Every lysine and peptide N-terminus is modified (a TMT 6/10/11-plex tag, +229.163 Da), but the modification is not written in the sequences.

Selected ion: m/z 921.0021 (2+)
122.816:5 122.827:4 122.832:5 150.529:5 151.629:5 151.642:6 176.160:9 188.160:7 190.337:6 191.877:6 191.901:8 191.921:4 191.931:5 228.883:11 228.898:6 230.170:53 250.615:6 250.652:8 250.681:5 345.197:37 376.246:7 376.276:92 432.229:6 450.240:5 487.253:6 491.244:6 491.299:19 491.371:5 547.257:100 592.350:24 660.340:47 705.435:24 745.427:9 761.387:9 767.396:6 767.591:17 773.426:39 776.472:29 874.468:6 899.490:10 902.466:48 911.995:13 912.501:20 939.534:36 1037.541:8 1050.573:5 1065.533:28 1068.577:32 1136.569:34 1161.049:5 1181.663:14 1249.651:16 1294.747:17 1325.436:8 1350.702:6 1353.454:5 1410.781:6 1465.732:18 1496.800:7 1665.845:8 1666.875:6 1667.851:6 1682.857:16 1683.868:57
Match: DSDLIEYALTDK
Estimated confidence: high, 99%
Modifications: only the fixed ones | Calculated mass: 1839.9872 Da | Precursor error: +1.4 ppm | Share of listed intensity explained: 73% | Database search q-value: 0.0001 | Protein's organism: Lacticaseibacillus rhamnosus | Residues the ladder does not order: none
Ions assigned:
376.276,y1
491.299,y2
592.350,y3
705.435,y4
776.472,y5
939.534,y6
1068.577,y7
1181.663,y8
1294.747,y9
1496.800,y11
345.197,b1
432.229,b2
547.257,b3
660.340,b4
773.426,b5
902.466,b6
1065.533,b7
1136.569,b8
1249.651,b9
1350.702,b10
1465.732,b11
1050.573,y7-H2O
745.427,a5
874.468,a6
1037.541,a7
911.995,precursor-H2O 2+
230.170,whole tag
912.501,precursor-H2O 2+ isotope

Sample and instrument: Sample species: Lacticaseibacillus rhamnosus. The study compares the proteomes of naturally secreted extracellular vesicles (EVs) and artificially generated cell-derived vesicles (CDVs) from a water kefir isolate of Lactobacillus rhamnosus. The vesicle types were also compared in antioxidant and anti-inflammatory cell assays. Six samples were TMT 6-plex labelled and pooled into one LC-MS/MS run. Conditions of this sample: strain: BS-Pro-8 (KCTC 15876BP); material: bacterial vesicles (extracellular vesicles and cell-derived vesicles, pooled); method: TMT 6-plex, nano-LC C18, Orbitrap Exploris 480; tmt channels: extracellular vesicles and cell-derived vesicles. Digestion enzyme: trypsin. Tandem mass spectra were obtained by HCD.